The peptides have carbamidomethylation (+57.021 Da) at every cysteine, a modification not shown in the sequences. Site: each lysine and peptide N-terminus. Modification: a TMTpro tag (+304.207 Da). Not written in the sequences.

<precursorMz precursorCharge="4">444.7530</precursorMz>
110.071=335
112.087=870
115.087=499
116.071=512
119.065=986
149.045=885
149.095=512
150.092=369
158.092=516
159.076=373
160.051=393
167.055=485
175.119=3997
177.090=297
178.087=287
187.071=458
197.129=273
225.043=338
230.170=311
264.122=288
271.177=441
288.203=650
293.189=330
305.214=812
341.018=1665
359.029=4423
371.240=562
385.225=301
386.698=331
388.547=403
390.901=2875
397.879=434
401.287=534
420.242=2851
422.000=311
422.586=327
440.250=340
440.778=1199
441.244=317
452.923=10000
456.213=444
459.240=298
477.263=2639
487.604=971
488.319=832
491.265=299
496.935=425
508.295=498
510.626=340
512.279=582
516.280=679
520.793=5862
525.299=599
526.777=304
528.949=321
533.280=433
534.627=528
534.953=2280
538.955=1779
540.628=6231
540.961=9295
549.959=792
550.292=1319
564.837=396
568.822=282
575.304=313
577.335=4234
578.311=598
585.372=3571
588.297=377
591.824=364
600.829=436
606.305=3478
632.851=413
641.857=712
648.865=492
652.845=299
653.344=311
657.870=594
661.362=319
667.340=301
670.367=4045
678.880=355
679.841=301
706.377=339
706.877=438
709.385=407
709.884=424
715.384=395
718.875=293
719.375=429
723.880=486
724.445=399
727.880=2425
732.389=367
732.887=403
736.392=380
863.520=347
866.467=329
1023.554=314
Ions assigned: y11^3 452.923 | y8-17^2 520.793 | y9-17^2 577.335 | y11-17^2 670.367 | y1 175.119 | y5 585.372 | b3 606.305 | y9^3 390.901 | b1 420.242 | b2 477.263 | y7-17^2 440.778 | R-17 immonium 112.087 | y4 488.319 | whole tag 305.214 | y10-17^2 641.857 | y2 288.203 | a3 578.311 | y6^2 371.240 | y3 401.287 | b11^3 534.627 | y1-17 158.092 | int GE 187.071 | y2-17 271.177 | b7^3 397.879 | b10^3 496.935 | y6-17 724.445 | b10-17^2 736.392 | b3-18 588.297 | int GE-28 159.076 | y11^2 678.880 | precursor-18^4 440.250 | y5^2 293.189 | b9-17^2 679.841 | b9^3 459.240
Best candidate: DGELCRRPSLLR
How sure: near certain, 99%
Close rivals: none close
Modifications: only the fixed ones; Molecular formula: C68[13C]7H131N23[15N]2O22S; Calculated mass: 1774.9797 Da; Precursor mass error: +1.8 ppm; Backbone bonds with an ion: 9 of 11; Protein: Solute carrier family 22 member 17 (Slc22a17, Q9D9E0); Residues: 370-381

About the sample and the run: The study's record names Acyrthosiphon pisum and Mus musculus. Experimental condition: material: tissue membrane protein fraction (pooled TMT mix of six tissues); tmt channels: kidney, heart, brain, liver, brown adipose tissue, white adipose tissue (2 replicates each), tissue mixture; extract: SDC-ACE enriched de-palmitoylated peptides; method: TMTpro labelling, high pH RP fractionation, Orbitrap Exploris 480, HCD; fraction: high pH fraction 04. The digesting enzyme was trypsin. Note that fragmentation was by HCD.